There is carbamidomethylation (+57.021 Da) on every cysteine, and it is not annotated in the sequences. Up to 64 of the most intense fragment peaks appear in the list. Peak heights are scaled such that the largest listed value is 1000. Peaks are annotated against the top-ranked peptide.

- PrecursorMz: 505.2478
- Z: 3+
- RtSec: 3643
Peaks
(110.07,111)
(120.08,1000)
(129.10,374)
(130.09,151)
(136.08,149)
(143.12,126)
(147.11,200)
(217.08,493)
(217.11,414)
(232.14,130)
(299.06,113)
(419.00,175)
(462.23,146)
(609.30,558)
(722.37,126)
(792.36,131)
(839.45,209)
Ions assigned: 232.14 y(2) +GR | 462.23 y(4) +TE | 609.30 y(5) +F | 722.37 y(6) +I | 792.36 b(7) | 120.08 immonium F
Peptide matches: {"SDKDFQAIFTEGR": "90%"}
Mods: none
Elemental formula: C66H100N18O23
Theoretical neutral mass: 1512.7209 Da
Error: +0.5 ppm
Intensity explained: 45%
Bonds covered: 4 of 12
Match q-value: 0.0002
Taxon: Streptococcus mutans

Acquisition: Sample: Streptococcus mutans serotype C. Bligh and Dyer protein extraction, trypsin/Lys-C digestion, nanoLC on C18 with a 260 min gradient, Q Exactive HF Orbitrap, label-free, data-dependent acquisition. The sample: material: cytoplasmic membrane; medium: Terleckyj defined medium; genotype: sfp deletion. Protease used: trypsin. Instrument for these spectra: Q Exactive HF.